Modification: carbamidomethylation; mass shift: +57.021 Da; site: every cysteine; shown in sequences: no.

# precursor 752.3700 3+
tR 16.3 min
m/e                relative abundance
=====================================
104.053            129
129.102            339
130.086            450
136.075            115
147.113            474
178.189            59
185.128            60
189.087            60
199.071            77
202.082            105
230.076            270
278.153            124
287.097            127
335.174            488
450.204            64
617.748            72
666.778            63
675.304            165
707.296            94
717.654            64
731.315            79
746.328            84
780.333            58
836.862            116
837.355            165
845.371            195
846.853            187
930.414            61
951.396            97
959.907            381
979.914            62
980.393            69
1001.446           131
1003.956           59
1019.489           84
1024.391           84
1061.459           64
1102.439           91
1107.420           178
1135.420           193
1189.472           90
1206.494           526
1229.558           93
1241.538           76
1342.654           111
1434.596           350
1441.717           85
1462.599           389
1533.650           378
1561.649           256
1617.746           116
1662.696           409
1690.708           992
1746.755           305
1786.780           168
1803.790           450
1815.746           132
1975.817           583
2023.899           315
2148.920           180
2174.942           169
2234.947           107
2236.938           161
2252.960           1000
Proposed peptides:
  DTQDALAVVIEVANHANDTMK (probable)
Formula: C94H155N27O35S | Monoisotopic mass: 2254.0900 Da | Precursor mass error: -0.8 ppm | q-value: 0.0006 | Measured neutral mass: 2254.088 Da
Annotation:
147.11: y1
278.15: y2
930.41: y8
1001.45: y9
1229.56: y11
1342.65: y12
1441.72: y13
129.10: y1-H2O
130.09: y1-NH3
199.07: b2-H2O
189.09: a2
104.05: Imm-M

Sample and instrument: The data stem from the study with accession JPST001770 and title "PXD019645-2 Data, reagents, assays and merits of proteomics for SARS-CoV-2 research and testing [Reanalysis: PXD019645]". The study provides deep-scale proteomes of cell lines used in SARS-CoV-2 research (Calu-3, Caco-2, ACE2-transfected A549 and Vero E6) and follows proteome changes in Vero E6 cells on viral infection. It also builds spectral libraries for DIA and PRM assays of SARS-CoV-2 proteins. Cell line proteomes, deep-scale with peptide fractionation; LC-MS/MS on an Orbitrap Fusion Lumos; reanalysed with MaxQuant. The digest was prepared with trypsin. Note that the instrument was Orbitrap Fusion Lumos.